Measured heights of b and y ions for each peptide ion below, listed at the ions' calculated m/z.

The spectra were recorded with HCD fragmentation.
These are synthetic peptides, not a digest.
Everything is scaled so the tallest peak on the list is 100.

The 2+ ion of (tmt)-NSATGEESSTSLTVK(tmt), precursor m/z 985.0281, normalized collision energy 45
344.213; 89% [b(1)],
376.276; 100% [y(1)],
431.245; 87% [b(2)],
475.344; 34% [y(2)],
502.282; 73% [b(3)],
576.392; 33% [y(3)],
603.330; 36% [b(4)],
660.351; 29% [b(5)],
689.476; 7% [y(4)],
776.508; 9% [y(5)],
789.394; 51% [b(6)],
918.437; 25% [b(7)],
1005.469; 20% [b(8)],
1092.501; 13% [b(9)],
1193.548; 8% [b(10)]

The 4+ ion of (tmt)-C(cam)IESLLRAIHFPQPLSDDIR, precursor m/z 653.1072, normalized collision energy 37
175.119; 6% [y(1)],
288.203; 52% [y(2)],
390.201; 3% [b(1)],
403.230; 7% [y(3)],
408.217; 5% [y(7)^2+],
474.941; 13% [b(10)^3+],
503.285; 1% [b(2)],
518.257; 2% [y(4)],
520.772; 3% [y(9)^2+],
523.964; 5% [b(11)^3+],
551.318; 5% [b(7)^2+],
556.315; 1% [b(12)^3+],
586.837; 10% [b(8)^2+],
599.001; 10% [b(13)^3+],
605.289; 14% [y(5)],
632.328; 4% [b(3)],
643.379; 37% [b(9)^2+],
711.908; 100% [b(10)^2+],
718.373; 6% [y(6)],
719.378; 4% [y(12)^2+],
785.442; 43% [b(11)^2+],
815.426; 72% [y(7)],
832.444; 2% [b(5)],
833.969; 2% [b(12)^2+],
889.489; 1% [y(15)^2+],
897.998; 9% [b(13)^2+],
943.484; 2% [y(8)],
1040.537; 6% [y(9)]

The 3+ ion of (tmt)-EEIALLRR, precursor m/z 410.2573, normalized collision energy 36
175.119; 64% [y(1)],
222.656; 4% [y(3)^2+],
279.198; 6% [y(4)^2+],
314.716; 8% [y(5)^2+],
331.220; 11% [y(2)],
359.213; 29% [b(1)],
371.258; 21% [y(6)^2+],
435.780; 16% [y(7)^2+],
444.304; 8% [y(3)],
488.255; 100% [b(2)],
527.827; 8% [b(7)^2+],
557.388; 7% [y(4)],
601.339; 43% [b(3)],
628.425; 9% [y(5)],
672.377; 37% [b(4)],
741.509; 2% [y(6)],
785.461; 9% [b(5)],
870.552; 3% [y(7)],
898.545; 3% [b(6)]

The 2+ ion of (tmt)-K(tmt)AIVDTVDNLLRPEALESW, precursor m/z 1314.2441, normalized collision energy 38
205.097; 8% [y(1)],
292.129; 6% [y(2)],
587.428; 100% [b(1)],
658.465; 59% [b(2)],
707.919; 36% [b(9)^2+],
764.461; 19% [b(10)^2+],
771.549; 48% [b(3)],
831.388; 14% [y(7)],
870.618; 27% [b(4)],
899.054; 27% [b(12)^2+],
985.645; 85% [b(5)],
1012.101; 24% [b(14)^2+],
1086.692; 9% [b(6)],
1168.683; 26% [b(17)^2+],
1212.199; 7% [b(18)^2+],
1213.658; 7% [y(10)],
1300.788; 51% [b(8)],
1327.700; 88% [y(11)],
1414.831; 14% [b(9)],
1640.999; 7% [b(11)],
1642.844; 25% [y(14)]

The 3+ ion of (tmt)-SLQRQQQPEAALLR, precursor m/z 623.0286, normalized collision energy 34
175.119; 78% [y(1)],
272.184; 2% [y(5)^2+],
288.203; 5% [y(2)],
317.202; 7% [b(1)],
357.727; 25% [b(4)^2+],
385.232; 15% [y(7)^2+],
401.287; 3% [y(3)],
421.756; 8% [b(5)^2+],
430.286; 16% [b(2)],
472.324; 5% [y(4)],
485.785; 13% [b(6)^2+],
543.361; 26% [y(5)],
549.815; 39% [b(7)^2+],
558.345; 20% [b(3)],
598.341; 4% [b(8)^2+],
655.370; 4% [y(11)^2+],
662.862; 42% [b(9)^2+],
672.404; 10% [y(6)],
698.381; 45% [b(10)^2+],
714.446; 2% [b(4)],
719.400; 4% [y(12)^2+],
733.899; 100% [b(11)^2+],
769.457; 69% [y(7)],
775.942; 9% [y(13)^2+],
790.441; 54% [b(12)^2+],
842.505; 1% [b(5)],
846.983; 19% [b(13)^2+],
897.515; 9% [y(8)],
1025.574; 4% [y(9)],
1098.622; 2% [b(7)],
1153.632; 5% [y(10)]

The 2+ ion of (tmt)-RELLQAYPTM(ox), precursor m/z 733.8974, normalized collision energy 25
166.053; 11% [y(1)],
267.101; 7% [y(2)],
364.154; 100% [y(3)],
435.274; 5% [b(5)^2+],
470.793; 7% [b(6)^2+],
527.217; 9% [y(4)],
552.324; 40% [b(7)^2+],
600.851; 14% [b(8)^2+],
651.374; 26% [b(9)^2+],
869.541; 6% [b(5)],
940.578; 11% [b(6)],
1103.641; 64% [b(7)],
1301.741; 6% [b(9)]

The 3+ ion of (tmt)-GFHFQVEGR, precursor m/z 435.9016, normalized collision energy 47
175.119; 25% [y(1)],
232.140; 40% [y(2)],
286.163; 7% [b(3)^2+],
287.192; 100% [b(1)],
361.183; 12% [y(3)],
434.260; 94% [b(2)],
460.251; 13% [y(4)],
571.319; 20% [b(3)],
588.310; 7% [y(5)],
735.378; 4% [y(6)]

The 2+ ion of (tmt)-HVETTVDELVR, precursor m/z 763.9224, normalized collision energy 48
175.119; 100% [y(1)],
274.187; 15% [y(2)],
367.229; 94% [b(1)],
387.271; 22% [y(3)],
466.298; 31% [b(2)],
516.314; 64% [y(4)],
595.340; 29% [b(3)],
631.341; 4% [y(5)],
696.388; 11% [b(4)],
797.435; 7% [b(5)],
831.457; 4% [y(7)],
932.505; 7% [y(8)],
1011.531; 14% [b(7)],
1061.547; 3% [y(9)],
1160.616; 4% [y(10)]

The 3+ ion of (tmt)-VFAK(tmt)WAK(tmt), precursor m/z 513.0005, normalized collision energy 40
329.239; 86% [b(1)],
376.276; 92% [y(1)],
447.313; 69% [y(2)],
452.805; 21% [b(4)^2+],
476.307; 46% [b(2)],
495.829; 24% [y(4)^2+],
531.347; 38% [y(5)^2+],
545.844; 21% [b(5)^2+],
547.344; 33% [b(3)],
581.363; 14% [b(6)^2+],
604.881; 100% [y(6)^2+],
633.392; 77% [y(3)],
990.650; 8% [y(4)],
1061.687; 6% [y(5)]

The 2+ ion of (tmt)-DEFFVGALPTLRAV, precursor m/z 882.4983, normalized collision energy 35
189.123; 3% [y(2)],
345.197; 93% [b(1)],
458.309; 10% [y(4)],
474.240; 100% [b(2)],
559.356; 4% [y(5)],
621.308; 78% [b(3)],
656.409; 61% [y(6)],
768.377; 97% [b(4)],
769.493; 19% [y(7)],
788.440; 62% [b(12)^2+],
823.959; 13% [b(13)^2+],
840.530; 15% [y(8)],
867.445; 56% [b(5)],
897.552; 100% [y(9)],
924.466; 51% [b(6)],
995.504; 91% [b(7)],
996.620; 38% [y(10)],
1108.588; 65% [b(8)],
1143.688; 41% [y(11)],
1290.757; 40% [y(12)],
1306.688; 3% [b(10)],
1419.799; 37% [y(13)]

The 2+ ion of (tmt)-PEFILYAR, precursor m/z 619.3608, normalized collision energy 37
175.119; 100% [y(1)],
246.156; 8% [y(2)],
409.219; 7% [y(3)],
456.266; 30% [b(2)],
522.303; 11% [y(4)],
603.334; 61% [b(3)],
635.388; 10% [y(5)],
716.418; 97% [b(4)],
782.456; 40% [y(6)],
829.502; 90% [b(5)],
911.499; 12% [y(7)],
992.565; 30% [b(6)]

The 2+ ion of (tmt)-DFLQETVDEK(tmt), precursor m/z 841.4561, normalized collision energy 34
345.197; 56% [b(1)],
376.276; 37% [y(1)],
492.266; 43% [b(2)],
505.318; 100% [y(2)],
605.350; 43% [b(3)],
620.345; 29% [y(3)],
719.414; 16% [y(4)],
733.408; 31% [b(4)],
820.461; 29% [y(5)],
862.451; 26% [b(5)],
949.504; 18% [y(6)],
963.498; 15% [b(6)],
1062.567; 7% [b(7)],
1077.562; 14% [y(7)],
1177.594; 25% [b(8)],
1190.647; 8% [y(8)],
1306.636; 5% [b(9)],
1337.715; 7% [y(9)]

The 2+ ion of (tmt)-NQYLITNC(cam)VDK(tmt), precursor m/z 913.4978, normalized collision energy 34
344.213; 32% [b(1)],
376.276; 100% [y(1)],
472.272; 48% [b(2)],
491.303; 22% [y(2)],
590.371; 10% [y(3)],
635.335; 53% [b(3)],
748.419; 70% [b(4)],
750.402; 16% [y(4)],
861.503; 44% [b(5)],
864.445; 19% [y(5)],
962.551; 13% [b(6)],
965.492; 45% [y(6)],
1076.594; 6% [b(7)],
1078.576; 23% [y(7)],
1191.661; 13% [y(8)],
1236.624; 4% [b(8)],
1335.693; 2% [b(9)],
1354.724; 7% [y(9)],
1450.720; 9% [b(10)],
1482.782; 3% [y(10)]

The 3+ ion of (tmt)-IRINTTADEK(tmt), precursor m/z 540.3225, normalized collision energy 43
250.181; 22% [b(2)^2+],
253.163; 6% [y(2)^2+],
343.254; 26% [b(1)],
363.745; 14% [b(4)^2+],
376.276; 100% [y(1)],
464.793; 16% [b(6)^2+],
499.355; 7% [b(2)],
500.311; 10% [b(7)^2+],
505.318; 98% [y(2)],
557.825; 84% [b(8)^2+],
612.439; 6% [b(3)],
620.345; 69% [y(3)],
622.346; 11% [b(9)^2+],
638.857; 4% [y(9)^2+],
691.382; 49% [y(4)],
792.430; 16% [y(5)],
928.578; 5% [b(6)],
1007.521; 6% [y(7)],
1114.642; 22% [b(8)]